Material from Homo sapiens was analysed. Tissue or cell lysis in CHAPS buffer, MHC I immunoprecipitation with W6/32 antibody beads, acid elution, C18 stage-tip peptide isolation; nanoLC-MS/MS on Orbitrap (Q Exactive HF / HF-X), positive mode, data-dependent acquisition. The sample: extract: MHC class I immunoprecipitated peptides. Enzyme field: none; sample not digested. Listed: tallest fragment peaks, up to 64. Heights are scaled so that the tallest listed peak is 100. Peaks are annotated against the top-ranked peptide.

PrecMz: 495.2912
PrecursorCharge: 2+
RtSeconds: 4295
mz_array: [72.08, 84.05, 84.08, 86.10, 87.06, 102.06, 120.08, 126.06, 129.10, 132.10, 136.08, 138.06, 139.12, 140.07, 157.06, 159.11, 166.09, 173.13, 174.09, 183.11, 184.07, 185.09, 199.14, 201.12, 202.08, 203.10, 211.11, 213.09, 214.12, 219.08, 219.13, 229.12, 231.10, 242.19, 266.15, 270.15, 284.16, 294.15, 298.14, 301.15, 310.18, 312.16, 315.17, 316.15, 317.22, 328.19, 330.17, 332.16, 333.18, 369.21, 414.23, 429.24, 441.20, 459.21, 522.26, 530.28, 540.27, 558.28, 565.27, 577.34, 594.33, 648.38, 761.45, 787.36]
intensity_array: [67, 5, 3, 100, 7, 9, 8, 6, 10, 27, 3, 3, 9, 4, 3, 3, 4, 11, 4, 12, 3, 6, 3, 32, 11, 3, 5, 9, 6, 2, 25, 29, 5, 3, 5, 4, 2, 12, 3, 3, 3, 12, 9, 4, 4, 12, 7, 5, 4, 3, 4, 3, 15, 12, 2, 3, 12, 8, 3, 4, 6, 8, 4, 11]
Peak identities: 72.08 is immonium V; 84.05 is immonium E-H2O; 84.08 is immonium K-NH3; 86.10 is immonium L/I; 102.06 is a1; 132.10 is y1; 201.12 is a2; 211.11 is b2-H2O; 219.08 is int. AM[Oxidation]; 229.12 is b2; 242.19 is int. IK; 317.22 is y3; 332.16 is int. IAM[Oxidation]; 577.34 is y5; 648.38 is y6; 761.45 is y7
Proposed sequence: EVIAM[Oxidation]IKGL, 95%
Mods: oxidation on M5 | Calculated mass: 988.5627 Da | Precursor mass error: +5.2 ppm | Intensity explained: 49% | Bond coverage: 5 of 8